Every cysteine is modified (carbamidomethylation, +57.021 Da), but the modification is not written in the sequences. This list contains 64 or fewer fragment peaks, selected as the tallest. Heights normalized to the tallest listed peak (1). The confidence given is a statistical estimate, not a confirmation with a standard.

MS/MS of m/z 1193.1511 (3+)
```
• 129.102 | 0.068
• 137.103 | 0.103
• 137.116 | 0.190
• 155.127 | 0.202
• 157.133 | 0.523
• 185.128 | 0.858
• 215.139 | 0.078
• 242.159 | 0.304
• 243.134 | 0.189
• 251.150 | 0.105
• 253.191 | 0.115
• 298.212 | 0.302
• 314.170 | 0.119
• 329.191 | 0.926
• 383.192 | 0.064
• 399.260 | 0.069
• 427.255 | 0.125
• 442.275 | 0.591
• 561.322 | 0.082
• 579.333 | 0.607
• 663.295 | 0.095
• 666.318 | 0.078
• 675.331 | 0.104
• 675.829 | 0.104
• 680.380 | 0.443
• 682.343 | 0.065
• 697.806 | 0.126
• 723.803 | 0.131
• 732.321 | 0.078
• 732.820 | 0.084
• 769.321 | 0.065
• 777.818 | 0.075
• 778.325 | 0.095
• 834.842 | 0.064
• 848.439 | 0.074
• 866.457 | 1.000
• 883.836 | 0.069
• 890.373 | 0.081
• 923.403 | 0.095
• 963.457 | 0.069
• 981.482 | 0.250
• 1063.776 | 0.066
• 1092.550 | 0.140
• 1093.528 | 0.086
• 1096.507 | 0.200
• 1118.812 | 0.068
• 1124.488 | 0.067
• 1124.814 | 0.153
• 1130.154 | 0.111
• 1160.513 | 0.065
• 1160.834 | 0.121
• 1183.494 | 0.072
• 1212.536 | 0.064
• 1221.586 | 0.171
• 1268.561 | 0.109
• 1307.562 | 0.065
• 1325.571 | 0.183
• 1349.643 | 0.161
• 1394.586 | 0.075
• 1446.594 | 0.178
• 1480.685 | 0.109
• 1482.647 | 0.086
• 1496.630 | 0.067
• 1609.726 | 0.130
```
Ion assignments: y1 = 155.127 | y2 = 242.159 | y3 = 329.191 | y4 = 442.275 | y5 = 579.333 | y6 = 680.380 | y8 = 981.482 | y9 = 1096.507 | y11 = 1268.561 | y12 = 1325.571 | y12 2+ = 663.295 | y15 2+ = 883.836 | b2 = 185.128 | b3 = 298.212 | b4 = 427.255 | b8 = 866.457 | b10 = 1092.550 | b11 = 1221.586 | b12 = 1349.643 | b12 2+ = 675.331 | b13 = 1480.685 | b14 = 1609.726 | y1-H2O = 137.116 | y5-H2O = 561.322 | y12-H2O = 1307.562 | y13-H3PO4 = 1394.586 | y13-H3PO4 2+ = 697.806 | y14-H3PO4 2+ = 777.818 | y15-H3PO4 2+ = 834.842 | b7-H2O = 682.343 | b8-H2O = 848.439 | b12-H2O 2+ = 666.318 | a2 = 157.133 | a4 = 399.260 | internal LE-CO = 215.139 | internal LE = 243.134 | internal HL = 251.150 | internal ALE = 314.170 | b12 2+ iso1 = 675.829 | y14-H3PO4 2+ iso1 = 778.325
Potential peptides:
1. IALESEGR[+10.0083]PEEQMESDNCS[+79.9663]GGDDDWTHLSSK[+8.0142]	0.99
Chemical formula: C128[13C]12H216N35[15N]6O62PS2
Theoretical neutral mass: 3576.4413 Da
Mass error: -2.8 ppm
Organism: Homo sapiens
Order not shown by the fragments: I1-A2, S5-R8, P9-E10, S15-D16, N17-S19, G21-D22, D24-W25

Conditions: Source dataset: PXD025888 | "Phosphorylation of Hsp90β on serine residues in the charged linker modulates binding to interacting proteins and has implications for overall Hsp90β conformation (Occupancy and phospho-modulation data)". The sample under study is from Homo sapiens. MS used: Orbitrap Fusion.